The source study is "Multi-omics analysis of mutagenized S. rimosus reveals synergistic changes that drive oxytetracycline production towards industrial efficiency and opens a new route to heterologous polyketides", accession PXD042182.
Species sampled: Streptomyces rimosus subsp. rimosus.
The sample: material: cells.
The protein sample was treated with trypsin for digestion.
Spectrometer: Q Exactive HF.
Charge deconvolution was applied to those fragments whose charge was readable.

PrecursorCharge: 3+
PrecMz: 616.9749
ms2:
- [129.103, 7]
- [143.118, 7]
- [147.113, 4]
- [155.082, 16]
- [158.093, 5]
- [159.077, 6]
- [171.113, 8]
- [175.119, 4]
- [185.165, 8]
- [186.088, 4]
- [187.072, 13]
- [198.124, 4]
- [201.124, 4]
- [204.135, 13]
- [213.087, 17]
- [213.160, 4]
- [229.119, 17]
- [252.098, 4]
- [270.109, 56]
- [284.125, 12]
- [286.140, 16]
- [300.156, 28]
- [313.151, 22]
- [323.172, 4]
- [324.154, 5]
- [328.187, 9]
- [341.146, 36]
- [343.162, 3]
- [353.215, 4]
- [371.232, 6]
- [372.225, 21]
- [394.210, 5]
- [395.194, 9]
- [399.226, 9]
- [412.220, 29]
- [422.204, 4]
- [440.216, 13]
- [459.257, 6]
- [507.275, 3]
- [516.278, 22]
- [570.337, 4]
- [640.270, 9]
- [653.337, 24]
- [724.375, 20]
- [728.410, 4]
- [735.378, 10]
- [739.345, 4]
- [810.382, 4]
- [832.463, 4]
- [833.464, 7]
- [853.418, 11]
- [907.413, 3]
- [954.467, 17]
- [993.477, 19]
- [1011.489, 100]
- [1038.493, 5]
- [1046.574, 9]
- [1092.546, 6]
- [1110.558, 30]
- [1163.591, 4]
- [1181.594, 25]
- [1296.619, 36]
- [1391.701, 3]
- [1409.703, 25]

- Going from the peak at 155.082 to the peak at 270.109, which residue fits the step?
  With a residue mass of 115.027, aspartate (D) matches the gap of 115.027.

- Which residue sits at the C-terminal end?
  That is lysine (K).

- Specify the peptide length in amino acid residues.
  Number of residues: 20.

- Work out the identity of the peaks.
    129.10 y1-H2O
  143.12 internal AV-CO
  147.11 y1
  155.08 b2
  159.08 internal GT
  171.11 internal AV
  185.17 internal VI-CO
  187.07 internal DA
  201.12 internal ID-CO
  204.14 y2
  213.09 internal PD
  213.16 internal VI
  229.12 internal ID
  252.10 b3-H2O
  270.11 b3
  284.13 internal PDA
  286.14 internal DAV
  300.16 internal IDA
  313.15 a4
  328.19 internal VID
  341.15 b4
  343.16 internal DAVG
  372.23 y4
  399.23 internal DAVI
  412.22 a5
  422.20 b5-H2O
  440.22 b5
  459.26 y5
  516.28 y6
  653.34 y7
  724.38 y8
  739.35 b16^2
  853.42 y9
  954.47 y10
  993.48 y11-H2O
  1011.49 y11
  1092.55 y12-H2O
  1110.56 y12
  1163.59 y13-H2O
  1181.59 y13
  1296.62 y14
  1391.70 y15-H2O
  1409.70 y15

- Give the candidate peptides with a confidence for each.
    GPDAVIDAVGTEAHGSPAGK	99%

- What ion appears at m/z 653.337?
  Ion y7 is the peak at m/z 653.337: the last 7 residues (HGSPAGK), charge 1+.

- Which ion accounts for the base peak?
  You are looking at y11 at m/z 1011.489, which corresponds to the last 11 residues (GTEAHGSPAGK), charge 1+.

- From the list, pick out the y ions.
  y1, y2, y4, y5, y6, y7, y8, y9, y10, y11, y12, y13, y14 and y15.